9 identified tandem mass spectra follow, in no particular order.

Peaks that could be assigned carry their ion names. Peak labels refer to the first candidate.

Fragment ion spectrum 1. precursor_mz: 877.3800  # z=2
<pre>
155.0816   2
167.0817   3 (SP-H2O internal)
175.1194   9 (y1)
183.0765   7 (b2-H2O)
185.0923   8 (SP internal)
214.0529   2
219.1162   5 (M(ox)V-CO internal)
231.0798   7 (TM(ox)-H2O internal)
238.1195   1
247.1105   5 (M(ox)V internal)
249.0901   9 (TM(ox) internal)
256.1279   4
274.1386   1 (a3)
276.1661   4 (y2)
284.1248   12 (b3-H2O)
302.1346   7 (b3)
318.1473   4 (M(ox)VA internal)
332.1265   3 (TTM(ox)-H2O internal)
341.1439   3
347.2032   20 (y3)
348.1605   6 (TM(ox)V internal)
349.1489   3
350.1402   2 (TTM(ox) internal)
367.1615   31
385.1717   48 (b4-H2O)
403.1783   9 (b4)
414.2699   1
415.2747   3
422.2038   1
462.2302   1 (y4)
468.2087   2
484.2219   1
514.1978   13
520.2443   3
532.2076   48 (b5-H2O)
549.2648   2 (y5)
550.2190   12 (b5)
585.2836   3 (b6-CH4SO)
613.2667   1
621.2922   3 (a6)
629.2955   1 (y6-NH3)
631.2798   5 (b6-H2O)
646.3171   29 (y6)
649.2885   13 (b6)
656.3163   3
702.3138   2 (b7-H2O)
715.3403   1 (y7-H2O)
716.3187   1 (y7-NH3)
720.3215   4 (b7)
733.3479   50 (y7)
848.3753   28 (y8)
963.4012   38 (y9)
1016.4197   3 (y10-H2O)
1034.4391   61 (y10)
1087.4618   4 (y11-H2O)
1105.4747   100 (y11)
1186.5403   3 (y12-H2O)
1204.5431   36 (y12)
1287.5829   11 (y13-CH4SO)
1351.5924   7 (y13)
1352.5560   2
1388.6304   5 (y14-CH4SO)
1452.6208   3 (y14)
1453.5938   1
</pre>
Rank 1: (ac)-SATTM(ox)VAADDSPSDATR
Estimated confidence: confident
Matched intensity: 89%; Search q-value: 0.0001

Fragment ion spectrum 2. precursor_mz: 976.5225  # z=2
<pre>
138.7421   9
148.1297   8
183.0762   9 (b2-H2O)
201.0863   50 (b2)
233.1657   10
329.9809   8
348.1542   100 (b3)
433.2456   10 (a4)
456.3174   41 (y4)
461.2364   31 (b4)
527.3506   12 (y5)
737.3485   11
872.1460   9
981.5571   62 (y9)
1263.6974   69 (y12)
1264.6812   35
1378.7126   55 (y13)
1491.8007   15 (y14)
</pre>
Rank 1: EAFIIDPANPEEVAPVLK
Estimated confidence: fairly confident
Matched intensity: 83%; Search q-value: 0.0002

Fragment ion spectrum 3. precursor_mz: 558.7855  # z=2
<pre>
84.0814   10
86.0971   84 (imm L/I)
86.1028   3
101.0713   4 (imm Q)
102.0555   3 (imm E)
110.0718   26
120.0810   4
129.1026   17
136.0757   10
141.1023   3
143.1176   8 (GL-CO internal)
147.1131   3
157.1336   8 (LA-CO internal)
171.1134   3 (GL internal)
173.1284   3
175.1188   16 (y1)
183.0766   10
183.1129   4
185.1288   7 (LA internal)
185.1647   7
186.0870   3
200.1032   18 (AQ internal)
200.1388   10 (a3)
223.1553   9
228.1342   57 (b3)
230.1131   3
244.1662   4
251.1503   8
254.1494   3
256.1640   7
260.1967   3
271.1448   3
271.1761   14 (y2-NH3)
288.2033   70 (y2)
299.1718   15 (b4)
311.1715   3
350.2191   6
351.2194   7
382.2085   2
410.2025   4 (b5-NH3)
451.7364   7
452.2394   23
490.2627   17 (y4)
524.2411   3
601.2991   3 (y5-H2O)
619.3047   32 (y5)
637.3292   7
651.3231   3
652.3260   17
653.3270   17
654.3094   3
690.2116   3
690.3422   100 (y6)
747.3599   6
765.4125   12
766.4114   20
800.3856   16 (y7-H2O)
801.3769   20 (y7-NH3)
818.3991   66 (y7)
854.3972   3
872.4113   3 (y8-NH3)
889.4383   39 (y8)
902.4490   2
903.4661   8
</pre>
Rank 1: GGLAQAESDLR
Estimated confidence: confident
Matched intensity: 68%; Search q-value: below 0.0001

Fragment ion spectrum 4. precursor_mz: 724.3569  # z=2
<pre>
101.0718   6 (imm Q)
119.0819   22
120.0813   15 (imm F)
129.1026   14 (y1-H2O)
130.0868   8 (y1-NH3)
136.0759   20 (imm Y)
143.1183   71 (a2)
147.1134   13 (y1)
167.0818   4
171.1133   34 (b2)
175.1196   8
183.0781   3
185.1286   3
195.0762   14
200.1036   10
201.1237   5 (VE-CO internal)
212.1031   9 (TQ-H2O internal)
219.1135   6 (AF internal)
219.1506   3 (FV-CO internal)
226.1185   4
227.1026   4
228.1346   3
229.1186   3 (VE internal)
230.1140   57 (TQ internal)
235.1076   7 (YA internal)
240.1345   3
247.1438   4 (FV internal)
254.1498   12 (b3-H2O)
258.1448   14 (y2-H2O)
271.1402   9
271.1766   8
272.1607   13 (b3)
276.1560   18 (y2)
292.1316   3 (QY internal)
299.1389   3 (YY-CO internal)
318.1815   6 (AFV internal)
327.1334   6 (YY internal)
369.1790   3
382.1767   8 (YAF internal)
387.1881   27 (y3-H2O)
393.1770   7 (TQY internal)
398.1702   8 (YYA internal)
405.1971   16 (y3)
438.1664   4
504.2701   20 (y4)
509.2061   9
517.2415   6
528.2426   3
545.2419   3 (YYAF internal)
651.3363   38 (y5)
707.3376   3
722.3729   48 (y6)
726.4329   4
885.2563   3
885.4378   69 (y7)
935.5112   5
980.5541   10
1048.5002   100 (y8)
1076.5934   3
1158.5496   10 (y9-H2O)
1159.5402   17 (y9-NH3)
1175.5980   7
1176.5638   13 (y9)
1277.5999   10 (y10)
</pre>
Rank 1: GITQYYAFVEEK
Estimated confidence: confident
Matched intensity: 83%; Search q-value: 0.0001

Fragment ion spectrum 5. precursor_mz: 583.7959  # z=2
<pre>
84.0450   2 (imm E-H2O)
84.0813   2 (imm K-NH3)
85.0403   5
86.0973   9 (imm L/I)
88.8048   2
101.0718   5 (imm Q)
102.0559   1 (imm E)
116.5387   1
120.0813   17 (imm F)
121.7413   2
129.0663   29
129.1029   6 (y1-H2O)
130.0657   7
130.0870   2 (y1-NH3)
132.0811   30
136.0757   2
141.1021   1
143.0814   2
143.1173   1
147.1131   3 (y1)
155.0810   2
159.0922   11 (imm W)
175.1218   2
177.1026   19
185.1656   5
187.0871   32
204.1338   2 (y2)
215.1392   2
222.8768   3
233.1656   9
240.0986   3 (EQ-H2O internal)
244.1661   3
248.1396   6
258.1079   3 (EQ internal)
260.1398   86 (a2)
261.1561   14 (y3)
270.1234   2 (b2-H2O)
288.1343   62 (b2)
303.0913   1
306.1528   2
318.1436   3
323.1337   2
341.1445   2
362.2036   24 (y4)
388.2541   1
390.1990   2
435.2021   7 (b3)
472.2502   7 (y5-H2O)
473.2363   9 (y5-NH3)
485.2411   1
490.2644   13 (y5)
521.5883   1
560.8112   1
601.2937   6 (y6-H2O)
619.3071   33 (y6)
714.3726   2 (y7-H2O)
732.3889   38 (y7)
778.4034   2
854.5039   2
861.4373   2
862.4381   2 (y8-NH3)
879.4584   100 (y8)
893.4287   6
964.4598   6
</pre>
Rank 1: TWFLEQTGGK
Estimated confidence: confident
Matched intensity: 70%; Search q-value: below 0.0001

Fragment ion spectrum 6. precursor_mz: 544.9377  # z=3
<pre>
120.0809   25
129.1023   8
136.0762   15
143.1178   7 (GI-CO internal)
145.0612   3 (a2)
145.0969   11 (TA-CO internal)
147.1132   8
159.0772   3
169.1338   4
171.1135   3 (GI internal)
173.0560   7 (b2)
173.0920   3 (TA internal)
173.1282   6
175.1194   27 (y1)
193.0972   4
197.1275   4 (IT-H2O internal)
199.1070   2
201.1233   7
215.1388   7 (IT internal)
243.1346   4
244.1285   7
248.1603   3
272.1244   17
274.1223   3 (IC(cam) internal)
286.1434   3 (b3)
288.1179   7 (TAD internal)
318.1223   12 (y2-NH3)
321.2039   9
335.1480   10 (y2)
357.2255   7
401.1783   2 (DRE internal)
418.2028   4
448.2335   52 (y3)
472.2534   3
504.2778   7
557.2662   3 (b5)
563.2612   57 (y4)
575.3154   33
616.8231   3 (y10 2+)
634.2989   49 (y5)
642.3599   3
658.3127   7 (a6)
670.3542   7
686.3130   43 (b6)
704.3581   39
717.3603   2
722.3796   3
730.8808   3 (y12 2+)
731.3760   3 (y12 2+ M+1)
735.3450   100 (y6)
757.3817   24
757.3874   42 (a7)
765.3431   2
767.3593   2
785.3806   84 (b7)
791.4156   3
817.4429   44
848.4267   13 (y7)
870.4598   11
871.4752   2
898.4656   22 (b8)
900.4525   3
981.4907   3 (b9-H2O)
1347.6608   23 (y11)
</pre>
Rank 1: DGIDREVITADIC(cam)R
Estimated confidence: confident
Matched intensity: 66%; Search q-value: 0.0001

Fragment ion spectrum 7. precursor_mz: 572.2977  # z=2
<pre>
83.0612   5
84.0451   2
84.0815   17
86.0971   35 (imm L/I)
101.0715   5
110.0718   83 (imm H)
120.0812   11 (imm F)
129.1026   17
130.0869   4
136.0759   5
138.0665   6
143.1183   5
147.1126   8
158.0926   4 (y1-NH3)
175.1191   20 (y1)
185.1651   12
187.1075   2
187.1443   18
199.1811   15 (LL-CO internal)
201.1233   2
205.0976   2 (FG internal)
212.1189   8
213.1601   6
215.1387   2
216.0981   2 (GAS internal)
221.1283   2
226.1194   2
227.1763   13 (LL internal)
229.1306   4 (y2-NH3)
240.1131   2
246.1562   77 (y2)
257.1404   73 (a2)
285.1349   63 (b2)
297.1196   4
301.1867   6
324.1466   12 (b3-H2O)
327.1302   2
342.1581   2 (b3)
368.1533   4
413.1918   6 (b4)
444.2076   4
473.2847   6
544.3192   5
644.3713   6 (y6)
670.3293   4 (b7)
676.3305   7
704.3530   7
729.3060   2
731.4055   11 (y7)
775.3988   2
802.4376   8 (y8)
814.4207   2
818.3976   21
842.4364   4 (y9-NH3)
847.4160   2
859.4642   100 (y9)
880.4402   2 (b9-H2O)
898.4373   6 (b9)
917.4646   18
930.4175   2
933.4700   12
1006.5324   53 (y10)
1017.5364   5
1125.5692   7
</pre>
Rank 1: HFGASGLLDAR
Estimated confidence: confident
Matched intensity: 71%; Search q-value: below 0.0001

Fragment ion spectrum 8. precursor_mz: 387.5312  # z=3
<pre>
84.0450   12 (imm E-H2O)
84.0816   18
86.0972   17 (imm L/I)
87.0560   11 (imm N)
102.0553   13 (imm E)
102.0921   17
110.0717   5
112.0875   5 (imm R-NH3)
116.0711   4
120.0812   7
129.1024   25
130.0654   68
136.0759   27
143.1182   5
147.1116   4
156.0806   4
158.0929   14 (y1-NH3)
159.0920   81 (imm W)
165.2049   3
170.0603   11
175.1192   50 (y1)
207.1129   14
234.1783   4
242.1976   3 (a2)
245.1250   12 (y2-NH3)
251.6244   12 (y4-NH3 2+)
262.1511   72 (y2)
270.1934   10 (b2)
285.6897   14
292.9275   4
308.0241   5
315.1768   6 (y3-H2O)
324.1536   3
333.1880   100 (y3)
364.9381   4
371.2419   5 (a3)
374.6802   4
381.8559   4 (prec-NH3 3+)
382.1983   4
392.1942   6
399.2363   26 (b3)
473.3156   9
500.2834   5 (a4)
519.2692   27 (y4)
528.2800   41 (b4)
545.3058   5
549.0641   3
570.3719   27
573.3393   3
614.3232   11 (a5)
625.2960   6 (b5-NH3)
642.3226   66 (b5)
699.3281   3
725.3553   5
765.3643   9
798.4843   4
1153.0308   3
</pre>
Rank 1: RLEENWASR
Estimated confidence: confident
Matched intensity: 65%; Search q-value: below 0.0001

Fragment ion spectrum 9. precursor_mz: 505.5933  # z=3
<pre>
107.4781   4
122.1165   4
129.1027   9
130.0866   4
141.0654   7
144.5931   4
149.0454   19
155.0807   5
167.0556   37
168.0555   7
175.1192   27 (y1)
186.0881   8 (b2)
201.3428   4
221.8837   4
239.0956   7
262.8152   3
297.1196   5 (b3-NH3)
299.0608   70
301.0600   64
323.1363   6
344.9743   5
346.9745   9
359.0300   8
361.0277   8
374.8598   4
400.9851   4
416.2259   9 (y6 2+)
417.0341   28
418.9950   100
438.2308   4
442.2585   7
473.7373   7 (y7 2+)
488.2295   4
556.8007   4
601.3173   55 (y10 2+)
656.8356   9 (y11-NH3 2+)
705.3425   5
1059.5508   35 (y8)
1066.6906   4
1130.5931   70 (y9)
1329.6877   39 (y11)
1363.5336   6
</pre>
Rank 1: ANQAAIDREENKR
Estimated confidence: confident
Matched intensity: 37%; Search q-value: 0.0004

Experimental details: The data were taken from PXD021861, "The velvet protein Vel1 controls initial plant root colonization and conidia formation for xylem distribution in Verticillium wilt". The biological material was derived from Verticillium dahliae JR2. The study characterises the four velvet proteins of the plant-pathogenic fungus Verticillium dahliae (Vel1, Vel2, Vel3, Vos1) in development, secondary metabolism and tomato infection. For the proteomics part, GFP-tagged velvet proteins were affinity-purified from vegetative mycelium with GFP-Trap beads and compared with free GFP and wild-type controls to find interaction partners. Proteins were cut into peptides with trypsin. The peptides were measured on Q Exactive HF. Multiply charged fragments may be listed at their singly charged m/z, since the data were charge-deconvoluted.